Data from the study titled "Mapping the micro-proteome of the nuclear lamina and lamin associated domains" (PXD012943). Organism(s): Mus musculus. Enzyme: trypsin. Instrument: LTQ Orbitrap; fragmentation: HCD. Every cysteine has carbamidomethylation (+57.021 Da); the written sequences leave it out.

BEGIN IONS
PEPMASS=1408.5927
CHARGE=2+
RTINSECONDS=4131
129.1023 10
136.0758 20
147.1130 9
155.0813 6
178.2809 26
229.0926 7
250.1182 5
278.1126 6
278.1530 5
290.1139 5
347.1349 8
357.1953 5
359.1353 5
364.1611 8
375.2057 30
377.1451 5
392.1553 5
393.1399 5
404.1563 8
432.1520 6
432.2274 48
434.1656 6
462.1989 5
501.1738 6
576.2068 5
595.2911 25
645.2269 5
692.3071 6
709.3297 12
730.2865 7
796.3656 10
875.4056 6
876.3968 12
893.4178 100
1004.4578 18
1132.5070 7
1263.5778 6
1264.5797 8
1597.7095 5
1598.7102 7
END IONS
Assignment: GGNYGSGSYNDFGNYNQQPSNYGPMK
Confidence: strong
Chemical formula: C121H166N34O43S; Calculated monoisotopic mass: 2815.1569 Da; Precursor error: +5.0 ppm; Intensity explained: 86%; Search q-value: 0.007; Measured neutral mass: 2815.171 Da; Stretches of unproven order: G1-N3, G5-F12, G13-Y15, N16-Q18
Fragment annotation: 147.1130 y1+ | 278.1530 y2+ | 375.2057 y3+ | 432.2274 y4+ | 595.2911 y5+ | 709.3297 y6+ | 796.3656 y7+ | 893.4178 y8+ | 1263.5778 y11+ | 1597.7095 y14+ | 229.0926 b3+ | 392.1553 b4+ | 129.1023 y1-H2O+ | 357.1953 y3-H2O+ | 692.3071 y6-NH3+ | 875.4056 y8-H2O+ | 876.3968 y8-NH3+ | 1004.4578 y9-NH3+ | 1132.5070 y10-NH3+ | 432.1520 b5-NH3+ | 576.2068 b7-NH3+ | 364.1611 a4+ | 155.0813 int GP | 250.1182 int NY-CO | 278.1126 int NY | 377.1451 int NDF | 393.1399 int YND | 434.1656 int NDFG | 462.1989 int PSNY | 136.0758 imm Y | 1264.5797 y11+ M+1 | 1598.7102 y14+ M+1